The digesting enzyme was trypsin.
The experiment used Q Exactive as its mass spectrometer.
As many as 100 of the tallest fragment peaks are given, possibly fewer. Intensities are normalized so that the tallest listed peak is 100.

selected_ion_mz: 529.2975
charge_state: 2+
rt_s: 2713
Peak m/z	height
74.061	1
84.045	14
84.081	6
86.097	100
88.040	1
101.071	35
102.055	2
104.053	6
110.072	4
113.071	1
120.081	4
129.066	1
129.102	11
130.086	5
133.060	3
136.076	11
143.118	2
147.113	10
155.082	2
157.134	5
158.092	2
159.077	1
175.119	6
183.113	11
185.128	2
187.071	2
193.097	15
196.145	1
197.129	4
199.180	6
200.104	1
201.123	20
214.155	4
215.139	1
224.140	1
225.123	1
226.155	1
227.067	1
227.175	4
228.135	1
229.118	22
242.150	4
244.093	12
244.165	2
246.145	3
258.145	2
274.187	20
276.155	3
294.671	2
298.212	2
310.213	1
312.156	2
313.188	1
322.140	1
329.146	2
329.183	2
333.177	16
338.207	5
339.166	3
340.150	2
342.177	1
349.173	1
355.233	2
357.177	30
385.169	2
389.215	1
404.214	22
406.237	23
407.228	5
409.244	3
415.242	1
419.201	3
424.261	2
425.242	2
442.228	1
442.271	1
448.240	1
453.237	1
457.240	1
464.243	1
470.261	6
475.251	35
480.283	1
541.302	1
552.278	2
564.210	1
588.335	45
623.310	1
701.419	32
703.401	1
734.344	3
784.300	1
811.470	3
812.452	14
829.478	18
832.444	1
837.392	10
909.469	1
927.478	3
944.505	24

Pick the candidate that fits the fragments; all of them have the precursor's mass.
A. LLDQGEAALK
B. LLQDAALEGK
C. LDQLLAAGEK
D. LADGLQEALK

Answer: C (LDQLLAAGEK). Count the b and y ions that match: 6 for A, 9 for B, 14 for C and 8 for D.

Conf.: 0.99
Peak annotations: 147.113 is y1, 276.155 is y2, 333.177 is y3, 404.214 is y4, 475.251 is y5, 588.335 is y6, 294.671 is y6++, 701.419 is y7, 829.478 is y8, 415.242 is y8++, 944.505 is y9, 229.118 is b2, 357.177 is b3, 470.261 is b4, 129.102 is y1-H2O, 130.086 is y1-NH3, 258.145 is y2-H2O, 457.240 is y5-H2O, 811.470 is y8-H2O, 812.452 is y8-NH3, 406.237 is y8-H2O++, 927.478 is y9-NH3, 464.243 is y9-NH3++, 339.166 is b3-H2O, 340.150 is b3-NH3, 453.237 is b4-NH3, 201.123 is a2, 329.183 is a3, 129.066 is int. AG, 157.134 is int. LA-CO, 159.077 is int. GE-CO, 185.128 is int. LA, 187.071 is int. GE, 199.180 is int. LL-CO, 200.104 is int. AAG, 214.155 is int. QL-CO, 227.175 is int. LL, 242.150 is int. QL, 244.093 is int. DQ, 298.212 is int. LLA, 313.188 is int. LAAG, 329.146 is int. AAGE, 355.233 is int. QLL, 84.045 is imm E-H2O, 84.081 is imm K-NH3, 86.097 is imm L/I, 88.040 is imm D, 101.071 is imm Q, 102.055 is imm E